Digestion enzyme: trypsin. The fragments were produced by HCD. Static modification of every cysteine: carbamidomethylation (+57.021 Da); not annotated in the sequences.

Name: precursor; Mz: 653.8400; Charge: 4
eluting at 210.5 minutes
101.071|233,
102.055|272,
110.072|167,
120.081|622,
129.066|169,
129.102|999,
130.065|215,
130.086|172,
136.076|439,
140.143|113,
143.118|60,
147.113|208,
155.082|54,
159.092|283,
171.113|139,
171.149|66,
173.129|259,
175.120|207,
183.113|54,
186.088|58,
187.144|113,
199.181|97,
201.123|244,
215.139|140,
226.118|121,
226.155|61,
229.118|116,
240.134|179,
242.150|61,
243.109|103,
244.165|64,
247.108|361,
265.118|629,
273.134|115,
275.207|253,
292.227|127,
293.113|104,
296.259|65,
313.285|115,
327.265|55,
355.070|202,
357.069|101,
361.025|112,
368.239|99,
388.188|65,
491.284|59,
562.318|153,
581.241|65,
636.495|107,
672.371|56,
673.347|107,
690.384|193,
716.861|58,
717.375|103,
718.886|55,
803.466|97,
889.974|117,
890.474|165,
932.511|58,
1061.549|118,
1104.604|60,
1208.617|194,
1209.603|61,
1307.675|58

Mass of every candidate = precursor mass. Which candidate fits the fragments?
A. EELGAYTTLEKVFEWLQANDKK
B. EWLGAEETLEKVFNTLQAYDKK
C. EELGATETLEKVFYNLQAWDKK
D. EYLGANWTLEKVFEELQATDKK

Best fit: D
Matched fragment ions of the b and y series: 2 for A, 2 for B, 2 for C and 13 for D.

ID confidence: high
Peak identities: 147.113 y1, 275.207 y2, 491.284 y4, 562.318 y5, 690.384 y6, 803.466 y7, 932.511 y8, 1061.549 y9, 1208.617 y10, 1307.675 y11, 889.974 y15^2, 717.375 y18^3, 293.113 b2, 129.102 y1-18, 130.086 y1-17, 672.371 y6-18, 673.347 y6-17, 388.188 b3-18, 102.055 a1, 265.118 a2, 129.066 internal GA, 143.118 internal LG-28, 171.113 internal LG, 186.088 internal AN, 187.144 internal TL-28, 215.139 internal TL, 242.150 internal LQ, 243.109 internal GAN, 101.071 Q immonium, 120.081 F immonium, 136.076 Y immonium, 159.092 W immonium, 890.474 y15^2+i